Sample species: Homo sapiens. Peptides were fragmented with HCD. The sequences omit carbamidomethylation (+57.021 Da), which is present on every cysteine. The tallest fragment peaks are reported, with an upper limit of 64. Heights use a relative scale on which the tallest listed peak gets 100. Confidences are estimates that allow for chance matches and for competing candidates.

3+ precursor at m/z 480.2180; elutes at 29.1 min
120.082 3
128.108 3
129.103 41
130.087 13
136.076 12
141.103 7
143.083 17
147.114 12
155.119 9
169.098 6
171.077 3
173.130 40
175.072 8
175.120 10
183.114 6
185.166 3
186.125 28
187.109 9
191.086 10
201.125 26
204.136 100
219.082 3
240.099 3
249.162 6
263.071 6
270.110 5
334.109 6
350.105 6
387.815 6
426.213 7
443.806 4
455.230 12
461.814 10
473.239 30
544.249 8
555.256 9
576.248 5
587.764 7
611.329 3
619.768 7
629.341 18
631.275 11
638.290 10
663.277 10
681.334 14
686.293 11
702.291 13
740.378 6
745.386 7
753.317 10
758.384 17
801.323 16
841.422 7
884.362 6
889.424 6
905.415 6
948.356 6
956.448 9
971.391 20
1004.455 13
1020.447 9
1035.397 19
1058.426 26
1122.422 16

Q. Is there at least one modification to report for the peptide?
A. Yes; oxidation on M4.

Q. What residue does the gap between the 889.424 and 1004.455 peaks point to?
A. The residue mass of aspartate (D) is 115.027, which matches the gap of 115.031.

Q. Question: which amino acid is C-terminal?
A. Lysine (K).

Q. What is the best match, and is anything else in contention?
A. {"ISSM[+15.9949]DMERPGDGK": "90%", "ISSMDM[+15.9949]ERPGDGK": "5%"}
These differ only in where the modification sits.

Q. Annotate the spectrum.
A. y1-H2O = 129.103 | y1-NH3 = 130.087 | y1 = 147.114 | a2 = 173.130 | int. SS = 175.072 | b2-H2O = 183.114 | y2-H2O = 186.125 | y2-NH3 = 187.109 | b2 = 201.125 | y2 = 204.136 | int. M[+15.9949]D = 263.071 | int. PGD = 270.110 | int. SM[+15.9949]D = 350.105 | int. RPGD = 426.213 | y5-H2O = 455.230 | y5 = 473.239 | y10-CH4SO²⁺ = 544.249 | y10²⁺ = 576.248 | y11-CH4SO²⁺ = 587.764 | y6-H2O = 611.329 | y11²⁺ = 619.768 | y6 = 629.341 | y12²⁺ = 663.277 | y7-H2O = 740.378 | y7 = 758.384 | y8 = 889.424 | y9 = 1004.455

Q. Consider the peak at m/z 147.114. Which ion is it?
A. Ion y1 is the peak at m/z 147.114: the last residue (K), charge 1+.

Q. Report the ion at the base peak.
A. For m/z 204.136, the assignment is y2: the last 2 residues (GK), charge 1+.

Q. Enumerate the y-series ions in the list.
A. y1, y2, y5, y6, y7, y8, y9, y10, y11 and y12.

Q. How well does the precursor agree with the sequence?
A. The calculated m/z is 480.2149, so the error is +6.5 ppm.